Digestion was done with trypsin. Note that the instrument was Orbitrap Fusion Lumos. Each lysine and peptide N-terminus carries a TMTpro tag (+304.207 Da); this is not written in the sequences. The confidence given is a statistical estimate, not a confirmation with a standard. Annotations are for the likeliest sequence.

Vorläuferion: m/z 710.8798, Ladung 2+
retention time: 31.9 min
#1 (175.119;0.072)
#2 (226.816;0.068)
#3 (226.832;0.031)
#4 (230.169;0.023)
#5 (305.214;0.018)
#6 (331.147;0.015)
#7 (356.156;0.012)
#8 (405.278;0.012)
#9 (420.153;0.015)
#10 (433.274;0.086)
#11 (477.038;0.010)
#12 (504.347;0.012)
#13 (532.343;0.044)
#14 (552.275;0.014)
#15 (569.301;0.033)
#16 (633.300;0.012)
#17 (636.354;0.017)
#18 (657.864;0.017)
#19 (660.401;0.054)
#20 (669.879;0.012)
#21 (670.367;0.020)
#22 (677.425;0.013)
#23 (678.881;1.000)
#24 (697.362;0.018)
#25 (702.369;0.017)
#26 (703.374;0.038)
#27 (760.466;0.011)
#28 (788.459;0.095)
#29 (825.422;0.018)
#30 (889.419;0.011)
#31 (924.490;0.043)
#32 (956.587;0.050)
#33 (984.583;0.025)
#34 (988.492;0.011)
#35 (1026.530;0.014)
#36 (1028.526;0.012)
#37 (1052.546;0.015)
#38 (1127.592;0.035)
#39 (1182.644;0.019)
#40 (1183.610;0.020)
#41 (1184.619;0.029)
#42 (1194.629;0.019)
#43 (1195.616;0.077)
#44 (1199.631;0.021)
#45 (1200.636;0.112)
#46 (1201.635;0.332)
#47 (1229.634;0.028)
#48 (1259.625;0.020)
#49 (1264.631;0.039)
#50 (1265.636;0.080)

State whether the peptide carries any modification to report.
Yes: oxidation on M7.

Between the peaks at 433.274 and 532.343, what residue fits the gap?
The spacing comes out at 99.069. That corresponds to valine (V), residue mass 99.068.

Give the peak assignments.
175.12: y1 +R
633.30: y5
889.42: y7 +QQ
988.49: y8 +V
433.27: b1 +Q
532.34: b2 +V
660.40: b3 +Q
788.46: b4 +Q
984.58: b6 +PV
420.15: y3-NH3
569.30: y5-CH4SO
697.36: y6-CH4SO
825.42: y7-CH4SO
924.49: y8-CH4SO
1182.64: b8-CH4SO
405.28: a1
504.35: a2
760.47: a4
956.59: a6
678.88: parent-CH4SO^2+
702.37: parent-NH3^2+
305.21: intact tag

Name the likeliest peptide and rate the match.
QVQQPVM[+15.9949]DR [0.99]

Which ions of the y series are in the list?
y1, y5, y7 and y8.